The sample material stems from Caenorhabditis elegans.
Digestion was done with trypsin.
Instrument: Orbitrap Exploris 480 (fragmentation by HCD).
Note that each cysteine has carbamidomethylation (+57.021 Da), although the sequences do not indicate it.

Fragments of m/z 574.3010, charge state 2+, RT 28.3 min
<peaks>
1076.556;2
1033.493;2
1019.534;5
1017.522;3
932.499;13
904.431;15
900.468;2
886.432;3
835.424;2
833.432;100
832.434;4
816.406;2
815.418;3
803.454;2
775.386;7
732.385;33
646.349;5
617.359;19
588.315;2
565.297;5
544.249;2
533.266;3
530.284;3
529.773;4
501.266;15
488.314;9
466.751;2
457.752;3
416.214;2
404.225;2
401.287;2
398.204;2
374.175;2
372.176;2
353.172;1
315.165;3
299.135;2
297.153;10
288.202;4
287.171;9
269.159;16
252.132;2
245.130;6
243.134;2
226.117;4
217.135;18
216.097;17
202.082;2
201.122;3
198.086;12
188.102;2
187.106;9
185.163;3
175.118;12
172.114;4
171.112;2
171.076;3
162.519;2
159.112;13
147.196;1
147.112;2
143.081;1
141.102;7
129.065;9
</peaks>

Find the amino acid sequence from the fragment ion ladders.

Given a precursor m/z of 574.3010 and a charge of 2+, the neutral mass equals 1146.587 Da.

y series, read from the C-terminus, beginning at water plus a proton (19.018):
y1 175.118: +156.100 = R
y2 288.202: +113.084 = L/I
y3 401.287: +113.085 = L/I
y4 488.314: +87.027 = S
y5 617.359: +129.045 = E
y6 732.385: +115.026 = D
y7 833.432: +101.047 = T
y8 932.499: +99.067 = V
y9 1019.534: +87.035 = S
y10 1076.556: +57.022 = G
Step from the final y ion to the whole peptide (MH+): 71.04 = A

b ions, from the N-terminus, starting at a proton (1.007):
b? 129.065: +128.058 = possibly Q, or A + G (order not shown)
b? 216.097: +87.032 = S
b? 315.165: +99.068 = V
b? 416.214: +101.049 = T

AGSVTDESLIR matches; calculated mass 1146.588 Da. The masses do not tell L from I, so that choice is not read from the ladders.

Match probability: 99%
Assigned peaks: 129.065 is b2+, 159.112 is SV-CO internal, 175.118 is y1+, 187.106 is SV internal, 188.102 is a3+, 198.086 is b3-H2O+, 201.122 is VT internal, 216.097 is b3+, 287.171 is a4+, 288.202 is y2+, 297.153 is b4-H2O+, 315.165 is b4+, 398.204 is b5-H2O+, 401.287 is y3+, 416.214 is b5+, 457.752 is y8-H2O++, 466.751 is y8++, 488.314 is y4+, 501.266 is y9-H2O++, 529.773 is y10-H2O++, 565.297 is parent-H2O++, 617.359 is y5+, 732.385 is y6+, 815.418 is y7-H2O+, 816.406 is y7-NH3+, 833.432 is y7+, 932.499 is y8+, 1019.534 is y9+, 1076.556 is y10+